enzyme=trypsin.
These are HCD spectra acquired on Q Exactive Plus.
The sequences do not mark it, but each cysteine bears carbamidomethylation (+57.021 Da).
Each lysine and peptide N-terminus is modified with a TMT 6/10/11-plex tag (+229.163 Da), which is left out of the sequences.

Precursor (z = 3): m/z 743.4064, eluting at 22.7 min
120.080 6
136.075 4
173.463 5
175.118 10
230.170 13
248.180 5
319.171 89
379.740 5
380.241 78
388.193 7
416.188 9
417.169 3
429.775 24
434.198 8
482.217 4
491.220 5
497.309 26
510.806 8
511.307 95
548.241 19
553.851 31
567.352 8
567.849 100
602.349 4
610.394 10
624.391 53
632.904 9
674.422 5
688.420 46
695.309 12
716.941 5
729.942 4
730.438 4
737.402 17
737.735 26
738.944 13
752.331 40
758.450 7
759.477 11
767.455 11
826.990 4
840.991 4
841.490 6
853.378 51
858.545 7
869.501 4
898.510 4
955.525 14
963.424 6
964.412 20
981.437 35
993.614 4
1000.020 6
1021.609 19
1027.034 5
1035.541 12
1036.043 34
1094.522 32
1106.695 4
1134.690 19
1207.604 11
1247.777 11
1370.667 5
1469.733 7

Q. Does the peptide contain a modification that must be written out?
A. Yes, it bears deamidation on N14.

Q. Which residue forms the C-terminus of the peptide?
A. Arginine (R).

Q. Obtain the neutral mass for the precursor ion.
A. The neutral mass is 2227.197 Da, from (m/z − 1.00728) × 3.

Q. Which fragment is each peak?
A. y1 at 175.12; y3 at 319.17; y4 at 434.20; y5 at 491.22; y6 at 548.24; y7 at 695.31; y8 at 752.33; y9 at 853.38; y10 at 981.44; y11 at 1094.52; y12 at 1207.60; y13 at 1370.67; y14 at 1469.73; b3 at 759.48; b3^2+ at 380.24; b4 at 858.55; b4^2+ at 429.78; b5 at 1021.61; b5^2+ at 511.31; b6 at 1134.69; b6^2+ at 567.85; b7 at 1247.78; b7^2+ at 624.39; b8^2+ at 688.42; b9^2+ at 738.94; b10^2+ at 767.46; b11^2+ at 840.99; b12^2+ at 869.50; b14^2+ at 955.53; y4-H2O at 416.19; y4-NH3 at 417.17; y10-H2O at 963.42; y10-NH3 at 964.41; y10-H2O^2+ at 482.22; b9-H2O^2+ at 729.94; b9-NH3^2+ at 730.44; b10-H2O^2+ at 758.45; a5 at 993.61; a6 at 1106.70; prec-H2O^3+ at 737.40; prec-NH3^3+ at 737.74; Imm-F at 120.08; Imm-Y at 136.08; cleaved tag at 230.17; b11^2+ isotope at 841.49

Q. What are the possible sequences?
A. GKDVYIIQTGFGGN(deam)GSR (prob. 99%)

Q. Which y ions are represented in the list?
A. y1, y3, y4, y5, y6, y7, y8, y9, y10, y11, y12, y13 and y14.

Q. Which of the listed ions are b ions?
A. b3, b4, b5, b6, b7, b8, b9, b10, b11, b12 and b14.

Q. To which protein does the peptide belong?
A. ribose-phosphate diphosphokinase (CTHT_0004740, G0RXY6, Chaetomium thermophilum), residues 51 to 67.